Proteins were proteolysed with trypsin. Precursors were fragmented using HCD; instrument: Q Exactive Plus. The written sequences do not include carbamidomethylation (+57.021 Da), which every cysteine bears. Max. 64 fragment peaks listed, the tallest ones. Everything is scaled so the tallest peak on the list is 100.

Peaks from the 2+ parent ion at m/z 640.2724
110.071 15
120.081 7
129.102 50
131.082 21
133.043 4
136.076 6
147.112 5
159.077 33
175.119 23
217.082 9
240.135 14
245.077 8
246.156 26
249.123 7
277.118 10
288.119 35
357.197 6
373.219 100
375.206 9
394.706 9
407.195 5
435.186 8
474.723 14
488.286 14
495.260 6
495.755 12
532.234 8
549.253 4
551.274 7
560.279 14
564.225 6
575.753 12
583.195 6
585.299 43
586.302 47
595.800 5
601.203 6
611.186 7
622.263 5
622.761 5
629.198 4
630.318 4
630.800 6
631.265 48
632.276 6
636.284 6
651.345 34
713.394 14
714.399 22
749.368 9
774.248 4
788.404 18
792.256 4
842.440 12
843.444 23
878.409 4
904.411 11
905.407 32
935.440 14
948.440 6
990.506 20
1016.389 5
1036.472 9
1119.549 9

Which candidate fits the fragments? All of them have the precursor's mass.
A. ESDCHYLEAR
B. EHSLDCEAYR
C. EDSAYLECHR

It is A, ESDCHYLEAR.

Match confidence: very strong
Peak annotations: 110.071 imm. H, 133.043 imm. C(cam), 136.076 imm. Y, 175.119 y1, 217.082 b2, 246.156 y2, 394.706 y6^2+, 474.723 y7^2+, 488.286 y4, 532.234 y8^2+, 575.753 y9^2+, 601.203 a5, 611.186 b5-H2O, 629.198 b5, 631.265 parent-H2O^2+, 651.345 y5, 774.248 b6-H2O, 788.404 y6, 792.256 b6, 948.440 y7, 1016.389 b8-H2O